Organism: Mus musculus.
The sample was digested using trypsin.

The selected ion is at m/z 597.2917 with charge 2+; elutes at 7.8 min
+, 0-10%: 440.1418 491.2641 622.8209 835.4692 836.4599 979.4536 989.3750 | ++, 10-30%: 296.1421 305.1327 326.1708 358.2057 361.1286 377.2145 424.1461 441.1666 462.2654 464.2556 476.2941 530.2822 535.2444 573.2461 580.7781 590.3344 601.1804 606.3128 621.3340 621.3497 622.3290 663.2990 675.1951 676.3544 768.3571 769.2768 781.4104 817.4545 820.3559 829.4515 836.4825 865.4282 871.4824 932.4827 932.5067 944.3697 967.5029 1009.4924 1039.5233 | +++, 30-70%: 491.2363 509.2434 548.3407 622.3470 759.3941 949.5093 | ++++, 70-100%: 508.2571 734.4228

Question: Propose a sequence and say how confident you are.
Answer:
* EDNTLIMTTR (prob. 0.99)

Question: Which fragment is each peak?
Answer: y3 = 377.21, y4-NH3 = 491.24, y4 = 508.26, b5 = 573.25, y5 = 621.33, y6 = 734.42, y7-H2O = 817.45, y7 = 835.47, y8-NH3 = 932.48, y8 = 949.51

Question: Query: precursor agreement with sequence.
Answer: Referenced to the computed m/z of 597.2952, the error is -5.8 ppm.